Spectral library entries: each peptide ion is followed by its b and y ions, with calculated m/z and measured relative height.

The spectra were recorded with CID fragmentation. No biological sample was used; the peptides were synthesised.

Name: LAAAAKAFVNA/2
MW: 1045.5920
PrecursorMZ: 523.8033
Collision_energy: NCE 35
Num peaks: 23
185.128 250 b2
204.098 310 y2
256.166 220 b3
299.190 120 b7²⁺
303.166 230 y3
327.203 260 b4
372.724 10 b8²⁺
396.224 10 y8²⁺
398.240 340 b5
422.258 60 b9²⁺
431.743 220 y9²⁺
450.235 240 y4
467.261 190 y10²⁺
479.279 589 b10²⁺
597.372 280 b7
649.367 340 y6
720.404 609 y7
744.440 460 b8
791.441 320 y8
843.509 999 b9
862.478 839 y9
933.515 60 y10
957.552 10 b10

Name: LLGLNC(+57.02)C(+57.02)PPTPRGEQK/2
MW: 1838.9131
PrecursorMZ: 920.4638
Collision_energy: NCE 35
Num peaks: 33
275.171 20 y2
284.197 40 b3
397.281 20 b4
461.235 40 y4
511.324 10 b5
585.290 30 y10²⁺
617.337 130 y5
665.306 20 y11²⁺
671.354 40 b6
690.350 30 b12²⁺
714.389 450 y6
718.860 30 b13²⁺
722.327 90 y12²⁺
778.869 70 y13²⁺
783.382 40 b14²⁺
807.380 410 y14²⁺
815.437 100 y7
831.385 180 b7
847.411 130 b15²⁺
863.922 100 y15²⁺
912.490 440 y8
928.438 10 b8
1009.543 999 y9
1025.491 20 b9
1126.538 70 b10
1169.573 140 y10
1329.604 130 y11
1379.692 30 b12
1436.714 40 b13
1443.647 80 y12
1565.756 110 b14
1613.752 30 y14
1693.815 20 b15

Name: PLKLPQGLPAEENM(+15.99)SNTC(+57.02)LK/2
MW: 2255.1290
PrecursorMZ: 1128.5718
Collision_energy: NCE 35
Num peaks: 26
339.239 55 b3
452.323 250 b4
637.361 83 b12²⁺
677.434 55 b6
722.350 55 y6
734.456 83 b7
847.540 611 b8
869.386 28 y7
902.914 305 y16²⁺
959.456 222 y17²⁺
983.428 139 y8
1015.630 83 b10
1023.503 278 y18²⁺
1055.519 111 b19²⁺
1112.471 111 y9
1144.672 83 b11
1241.514 83 y10
1273.715 83 b12
1387.758 28 b13
1409.604 999 y12
1522.688 55 y13
1534.793 28 b14
1579.709 111 y14
1735.868 28 b16
1804.820 777 y16
1917.904 83 y17

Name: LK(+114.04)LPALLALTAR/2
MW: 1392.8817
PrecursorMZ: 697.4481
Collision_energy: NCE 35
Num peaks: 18
347.204 30 y3
356.229 210 b2
460.288 30 y4
469.313 450 b3
519.837 20 y10²⁺
531.325 60 y5
566.366 10 b4
637.403 20 b5
640.906 80 y11²⁺
644.409 60 y6
750.487 40 b6
757.493 30 y7
828.530 20 y8
863.571 40 b7
925.583 999 y9
934.608 20 b8
1038.667 480 y10
1047.693 20 b9